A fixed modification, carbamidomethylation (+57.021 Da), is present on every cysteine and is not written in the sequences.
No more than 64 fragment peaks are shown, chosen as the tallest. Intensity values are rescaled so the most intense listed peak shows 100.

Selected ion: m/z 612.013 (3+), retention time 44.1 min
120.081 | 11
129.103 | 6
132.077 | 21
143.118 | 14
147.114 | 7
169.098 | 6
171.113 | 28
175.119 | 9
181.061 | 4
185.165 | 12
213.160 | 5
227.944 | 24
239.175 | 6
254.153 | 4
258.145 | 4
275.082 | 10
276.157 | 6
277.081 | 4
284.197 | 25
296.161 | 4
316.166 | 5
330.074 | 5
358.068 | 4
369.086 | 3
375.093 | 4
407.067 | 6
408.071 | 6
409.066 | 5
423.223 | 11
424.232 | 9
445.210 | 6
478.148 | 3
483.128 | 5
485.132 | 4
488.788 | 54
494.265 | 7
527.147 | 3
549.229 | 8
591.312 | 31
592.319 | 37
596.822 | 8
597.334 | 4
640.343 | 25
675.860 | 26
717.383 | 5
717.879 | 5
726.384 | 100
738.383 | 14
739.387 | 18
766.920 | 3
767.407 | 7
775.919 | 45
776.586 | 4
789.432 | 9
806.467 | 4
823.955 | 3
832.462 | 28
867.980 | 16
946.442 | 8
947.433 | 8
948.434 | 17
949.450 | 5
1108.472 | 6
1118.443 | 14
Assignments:
120.081 → imm F
143.118 → a(2)
171.113 → b(2)
175.119 → y(1)
185.165 → internal-LV-CO
213.160 → internal-LV
284.197 → b(3)
488.788 → y(9)++
596.822 → y(11)++
640.343 → y(12)++
675.860 → y(13)++
717.383 → y(14)-H2O++
717.879 → y(14)-H2O++ isotope
726.384 → y(14)++
766.920 → y(15)-H2O++
767.407 → y(15)-NH3++
775.919 → y(15)++
789.432 → y(7)-NH3
806.467 → y(7)
823.955 → y(16)-NH3++
832.462 → y(16)++
867.980 → y(17)++
Peptide call: VALVTASTDGIGFAISRR
Confidence in the match: 0.99
PTMs: none
Formula: C80H136N24O25
Monoisotopic mass: 1833.0108 Da
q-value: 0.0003
Residues whose order the peaks leave open: T8-D9, G10-I11, G12-R17

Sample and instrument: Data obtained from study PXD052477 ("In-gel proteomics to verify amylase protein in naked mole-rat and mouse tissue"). Species listed for the study: Mus musculus and Heterocephalus glaber. The sample: extract: in-gel tryptic digest. Proteins were cut into peptides with trypsin. Mass spectrometer: Orbitrap Exploris 480. Fragmentation method: HCD.